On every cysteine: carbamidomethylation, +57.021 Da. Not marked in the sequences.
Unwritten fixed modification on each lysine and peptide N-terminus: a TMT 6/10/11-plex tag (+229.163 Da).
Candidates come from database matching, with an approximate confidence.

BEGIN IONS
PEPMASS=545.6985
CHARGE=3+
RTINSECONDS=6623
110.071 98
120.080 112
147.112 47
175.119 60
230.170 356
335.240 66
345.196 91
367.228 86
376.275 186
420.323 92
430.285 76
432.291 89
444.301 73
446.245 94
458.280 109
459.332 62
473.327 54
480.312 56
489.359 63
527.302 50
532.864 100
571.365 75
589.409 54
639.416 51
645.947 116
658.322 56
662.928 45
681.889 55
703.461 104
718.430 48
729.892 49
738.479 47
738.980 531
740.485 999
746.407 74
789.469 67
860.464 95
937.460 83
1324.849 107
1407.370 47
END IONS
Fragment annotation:
imm F 120.08
cleaved tag 230.17
b1 345.20
y1 376.28
a2 430.29
b2 458.28
y4++ 459.33
y5++ 532.86
b3 571.37
y6++ 589.41
y7++ 645.95
b4 718.43
b5 789.47
Top hit: DIIFAIKK
Reliability: near certain
Other candidates: none
PTMs: only the fixed ones
Monoisotopic mass: 1634.0739 Da
Precursor mass error: -0.2 ppm
Intensity explained: 31%
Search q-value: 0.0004
Source protein: Pyruvate dehydrogenase E1 component subunit beta (PDHB, A0ABI7YSZ8)
Position in protein: 348-355
Order not shown by the fragments: I6-K7

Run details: Sample species: Felis catus. Experimental condition: material: kidney medulla. The enzyme used for digestion was trypsin. The measurements were made on Orbitrap Fusion Lumos.